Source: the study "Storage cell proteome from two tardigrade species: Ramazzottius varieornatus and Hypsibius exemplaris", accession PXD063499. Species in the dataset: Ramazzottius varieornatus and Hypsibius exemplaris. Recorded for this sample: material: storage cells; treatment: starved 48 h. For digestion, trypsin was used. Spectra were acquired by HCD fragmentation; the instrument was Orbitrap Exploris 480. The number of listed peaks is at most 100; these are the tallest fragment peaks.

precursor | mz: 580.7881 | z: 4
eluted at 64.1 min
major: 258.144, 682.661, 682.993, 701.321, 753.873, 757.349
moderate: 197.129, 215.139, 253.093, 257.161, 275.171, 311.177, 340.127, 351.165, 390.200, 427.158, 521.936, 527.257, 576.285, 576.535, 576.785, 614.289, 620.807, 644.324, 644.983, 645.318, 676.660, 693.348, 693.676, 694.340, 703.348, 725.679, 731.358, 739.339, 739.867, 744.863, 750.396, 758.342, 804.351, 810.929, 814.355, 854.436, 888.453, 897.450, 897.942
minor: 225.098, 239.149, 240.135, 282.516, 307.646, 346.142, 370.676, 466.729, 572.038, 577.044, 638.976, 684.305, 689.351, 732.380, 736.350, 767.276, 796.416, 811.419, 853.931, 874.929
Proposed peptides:
* EINREDPTRFFTLSSHDQK [secure, 99%]
Modified residues: none
Formula: C100H154N30O34
Backbone bonds with an ion: 9 of 18
Protein: Uncharacterized protein (RvY_01002-1, A0A1D1UES0)
Residues: 9-27
Measured neutral mass: 2319.123 Da
Residues whose order the peaks leave open: E1-I2, N3-D6, P7-F11, Q18-K19
Peak labels:
275.17,y2
390.20,y3
527.26,y4
614.29,y5
307.65,y5²⁺
701.32,y6
351.17,y6²⁺
521.94,y13³⁺
693.35,y17³⁺
757.35,b6
703.35,b11²⁺
753.87,b12²⁺
853.93,b14²⁺
897.45,b15²⁺
644.32,b16³⁺
682.66,b17³⁺
257.16,y2-H2O
258.14,y2-NH3
684.31,y6-NH3
739.34,b6-H2O
620.81,b10-H2O²⁺
694.34,b11-H2O²⁺
744.86,b12-H2O²⁺
215.14,a2
576.29,prec-H2O⁴⁺
576.54,prec-NH3⁴⁺
225.10,internal-SH
253.09,internal-HD
340.13,internal-SHD
427.16,internal-SSHD
750.40,internal-PTRFFT
576.79,prec-NH3⁴⁺ 13C
682.99,b17³⁺ 13C
693.68,y17³⁺ 13C
854.44,b14²⁺ 13C